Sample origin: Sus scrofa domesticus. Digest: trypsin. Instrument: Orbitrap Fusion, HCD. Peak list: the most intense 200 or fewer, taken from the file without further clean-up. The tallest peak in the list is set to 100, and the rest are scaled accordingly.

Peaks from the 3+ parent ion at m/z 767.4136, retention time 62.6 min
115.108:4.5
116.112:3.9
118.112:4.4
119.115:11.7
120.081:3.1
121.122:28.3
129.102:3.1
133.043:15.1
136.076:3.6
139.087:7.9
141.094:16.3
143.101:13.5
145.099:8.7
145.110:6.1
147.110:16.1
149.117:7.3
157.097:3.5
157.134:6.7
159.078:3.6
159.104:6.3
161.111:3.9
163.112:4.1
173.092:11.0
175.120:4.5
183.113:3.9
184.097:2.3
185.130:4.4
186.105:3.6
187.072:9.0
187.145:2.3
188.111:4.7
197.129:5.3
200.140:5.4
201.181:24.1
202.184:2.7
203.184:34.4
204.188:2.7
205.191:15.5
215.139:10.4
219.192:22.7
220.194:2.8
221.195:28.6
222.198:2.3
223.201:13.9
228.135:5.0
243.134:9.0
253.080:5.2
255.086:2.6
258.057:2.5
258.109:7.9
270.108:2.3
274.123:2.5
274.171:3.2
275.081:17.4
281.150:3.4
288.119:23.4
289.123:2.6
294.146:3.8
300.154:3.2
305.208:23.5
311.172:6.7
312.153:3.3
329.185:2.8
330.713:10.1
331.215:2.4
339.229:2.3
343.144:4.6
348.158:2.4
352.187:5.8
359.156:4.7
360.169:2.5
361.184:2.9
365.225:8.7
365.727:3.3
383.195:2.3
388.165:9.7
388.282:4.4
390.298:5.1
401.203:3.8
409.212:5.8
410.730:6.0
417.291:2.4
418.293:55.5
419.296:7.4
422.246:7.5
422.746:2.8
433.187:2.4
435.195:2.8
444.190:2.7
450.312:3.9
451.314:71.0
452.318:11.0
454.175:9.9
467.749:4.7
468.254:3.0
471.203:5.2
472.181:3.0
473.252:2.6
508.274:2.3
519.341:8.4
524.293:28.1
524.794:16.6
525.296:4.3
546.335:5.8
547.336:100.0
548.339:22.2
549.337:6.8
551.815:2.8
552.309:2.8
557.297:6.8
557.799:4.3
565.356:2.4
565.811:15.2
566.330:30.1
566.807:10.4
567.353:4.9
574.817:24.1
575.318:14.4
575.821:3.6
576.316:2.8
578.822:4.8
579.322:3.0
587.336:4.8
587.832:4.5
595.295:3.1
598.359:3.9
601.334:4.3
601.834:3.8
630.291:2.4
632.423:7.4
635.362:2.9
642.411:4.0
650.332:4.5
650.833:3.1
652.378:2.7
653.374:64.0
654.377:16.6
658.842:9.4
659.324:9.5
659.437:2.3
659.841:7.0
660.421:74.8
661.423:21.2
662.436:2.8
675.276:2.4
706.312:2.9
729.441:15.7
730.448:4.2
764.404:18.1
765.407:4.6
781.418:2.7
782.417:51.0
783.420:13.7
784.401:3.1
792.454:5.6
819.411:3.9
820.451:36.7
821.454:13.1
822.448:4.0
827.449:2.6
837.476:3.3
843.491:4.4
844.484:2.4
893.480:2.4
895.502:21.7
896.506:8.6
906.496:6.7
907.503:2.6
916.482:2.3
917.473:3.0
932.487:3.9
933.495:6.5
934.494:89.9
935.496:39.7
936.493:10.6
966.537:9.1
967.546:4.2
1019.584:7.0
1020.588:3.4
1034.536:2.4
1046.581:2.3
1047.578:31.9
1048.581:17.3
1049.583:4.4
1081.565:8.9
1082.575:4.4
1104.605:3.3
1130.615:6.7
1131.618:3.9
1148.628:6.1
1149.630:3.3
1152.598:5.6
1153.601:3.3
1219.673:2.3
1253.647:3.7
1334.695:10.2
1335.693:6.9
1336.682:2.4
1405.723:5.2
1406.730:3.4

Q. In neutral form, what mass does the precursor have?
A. Neutral mass: 2299.219 Da; formula: (m/z − 1.00728) × 3.

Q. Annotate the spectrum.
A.
y1: 451.314
y3: 653.374
y4: 782.417
y5: 895.502
y6: 966.537
y7: 1081.565
y8: 1152.598
y9: 1253.647
b1: 418.293
b2: 547.336
b3: 660.421
b4: 820.451
b5: 934.494
b6: 1047.578
b7: 1148.628
b9: 1334.695
b10: 1405.723
y3-H2O: 635.362
y4-H2O: 764.404
y4-NH3++: 383.195
b3-H2O: 642.411
b5-H2O: 916.482
b5-NH3: 917.473
b7-H2O: 1130.615
a1: 390.298
a2: 519.341
a3: 632.423
a4: 792.454
a5: 906.496
a6: 1019.584
internal TA: 173.092
internal AD: 187.072
internal LT-CO: 187.145
internal LT-H2O: 197.129
internal NL-CO: 200.140
internal LT: 215.139
internal NL: 228.135
internal EI: 243.134
internal ADA: 258.109
internal TAD-H2O: 270.108
internal IC[Carbamidomethyl]: 274.123
internal C[Carbamidomethyl]N: 275.081
internal TAD: 288.119
internal DAL: 300.154
internal TADA: 359.156
internal IC[Carbamidomethyl]N: 388.165
internal LTAD: 401.203
imm. C(cam): 133.043
reporter ion: 115.108
reporter ion: 116.112
reporter ion: 118.112
reporter ion: 119.115
reporter ion: 121.122
internal TAD 13C: 289.123
b1 13C: 419.296
y1 13C: 452.318
b2 13C: 548.339
y3 13C: 654.377
b3 13C: 661.423
y4-H2O 13C: 765.407
y4 13C: 783.420
b4 13C: 821.454
y5 13C: 896.506
a5 13C: 907.503
b5 13C: 935.496
b5 13C2: 936.493
y6 13C: 967.546
a6 13C: 1020.588
b6 13C: 1048.581
b6 13C2: 1049.583
y7 13C: 1082.575
b7-H2O 13C: 1131.618
b7 13C: 1149.630
y8 13C: 1153.601
b9 13C: 1335.693
b10 13C: 1406.730

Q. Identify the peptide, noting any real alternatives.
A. [iTRAQ8plex]-LEIC[Carbamidomethyl]NLTADALESDK[iTRAQ8plex]
Reliability: 99%